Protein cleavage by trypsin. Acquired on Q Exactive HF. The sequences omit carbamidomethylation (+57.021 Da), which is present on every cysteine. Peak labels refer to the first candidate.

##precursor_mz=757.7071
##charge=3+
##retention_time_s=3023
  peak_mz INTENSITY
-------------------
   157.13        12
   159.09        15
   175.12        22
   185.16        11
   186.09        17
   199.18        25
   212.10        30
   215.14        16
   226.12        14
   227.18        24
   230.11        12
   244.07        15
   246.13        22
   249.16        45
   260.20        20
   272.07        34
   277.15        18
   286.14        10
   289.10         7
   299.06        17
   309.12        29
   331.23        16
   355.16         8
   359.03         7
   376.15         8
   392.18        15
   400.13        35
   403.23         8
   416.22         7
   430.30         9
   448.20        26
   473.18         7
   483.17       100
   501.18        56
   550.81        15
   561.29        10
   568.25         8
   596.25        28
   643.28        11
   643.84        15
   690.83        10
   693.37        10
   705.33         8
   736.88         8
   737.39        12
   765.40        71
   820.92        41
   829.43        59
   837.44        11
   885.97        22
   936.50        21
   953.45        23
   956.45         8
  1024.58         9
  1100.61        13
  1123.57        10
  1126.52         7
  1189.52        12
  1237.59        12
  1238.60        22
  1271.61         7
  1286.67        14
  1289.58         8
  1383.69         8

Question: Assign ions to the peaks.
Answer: 186.09: int(QG), 212.10: int(QT-H2O), 215.14: int(TL), 230.11: int(QT), 244.07: a(2), 260.20: y(2), 272.07: b(2), 286.14: int(VAD), 289.10: int(CQ), 331.23: y(3), 400.13: b(3), 430.30: y(4), 473.18: a(4), 483.17: b(4)-H2O, 501.18: b(4), 550.81: y(10) 2+, 596.25: b(5)-H2O, 643.84: y(12) 2+, 693.37: y(13) 2+, 736.88: y(14) 2+, 737.39: y(14) 2+ iso1, 765.40: y(15) 2+, 820.92: y(16)-NH3 2+, 829.43: y(16) 2+, 885.97: y(17) 2+, 936.50: y(18) 2+, 1100.61: y(10), 1286.67: y(12)

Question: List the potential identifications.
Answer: [-17.0265]-QCQTLQGSVADAEQRGEVALK
Assignment confidence: high

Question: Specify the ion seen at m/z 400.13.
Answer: The ion at m/z 400.13 is b(3), corresponding to the first 3 residues (QCQ), charge 1+.